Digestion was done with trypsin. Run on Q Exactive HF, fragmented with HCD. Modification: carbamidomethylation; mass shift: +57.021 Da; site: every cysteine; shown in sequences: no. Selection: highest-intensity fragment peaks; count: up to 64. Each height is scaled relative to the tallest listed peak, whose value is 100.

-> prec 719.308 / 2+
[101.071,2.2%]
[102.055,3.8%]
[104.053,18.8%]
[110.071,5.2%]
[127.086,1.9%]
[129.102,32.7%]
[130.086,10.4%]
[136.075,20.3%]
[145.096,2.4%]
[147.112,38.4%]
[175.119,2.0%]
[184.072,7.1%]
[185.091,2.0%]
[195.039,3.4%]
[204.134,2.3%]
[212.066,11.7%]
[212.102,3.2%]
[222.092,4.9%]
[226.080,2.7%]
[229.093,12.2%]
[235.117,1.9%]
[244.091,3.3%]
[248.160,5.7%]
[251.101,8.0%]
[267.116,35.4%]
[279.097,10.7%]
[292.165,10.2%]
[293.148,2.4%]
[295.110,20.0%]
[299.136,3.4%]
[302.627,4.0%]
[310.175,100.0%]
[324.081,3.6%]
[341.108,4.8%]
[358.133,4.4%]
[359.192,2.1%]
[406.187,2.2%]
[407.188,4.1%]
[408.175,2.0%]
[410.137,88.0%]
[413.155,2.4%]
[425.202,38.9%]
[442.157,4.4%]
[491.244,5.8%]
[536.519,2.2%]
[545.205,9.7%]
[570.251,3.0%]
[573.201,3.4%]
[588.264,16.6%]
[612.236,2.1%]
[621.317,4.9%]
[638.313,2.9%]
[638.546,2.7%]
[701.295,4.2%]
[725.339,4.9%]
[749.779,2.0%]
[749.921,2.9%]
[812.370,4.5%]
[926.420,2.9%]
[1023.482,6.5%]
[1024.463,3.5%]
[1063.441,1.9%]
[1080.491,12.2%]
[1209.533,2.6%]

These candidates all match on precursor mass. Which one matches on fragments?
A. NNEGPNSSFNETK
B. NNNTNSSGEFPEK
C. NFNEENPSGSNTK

Candidate A: NNEGPNSSFNETK. The number of matched b and y ions is 12 for A, 3 for B and 2 for C.

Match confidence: highly likely, 90%
Annotated peaks: 102.055 = imm(E), 129.102 = y1-H2O, 130.086 = y1-NH3, 147.112 = y1, 212.066 = b2-NH3, 229.093 = b2, 248.160 = y2, 299.136 = internal PNS, 341.108 = b3-NH3, 358.133 = b3, 359.192 = y3-H2O, 491.244 = y4, 638.313 = y5, 725.339 = y6, 812.370 = y7, 926.420 = y8, 1023.482 = y9, 1080.491 = y10, 1209.533 = y11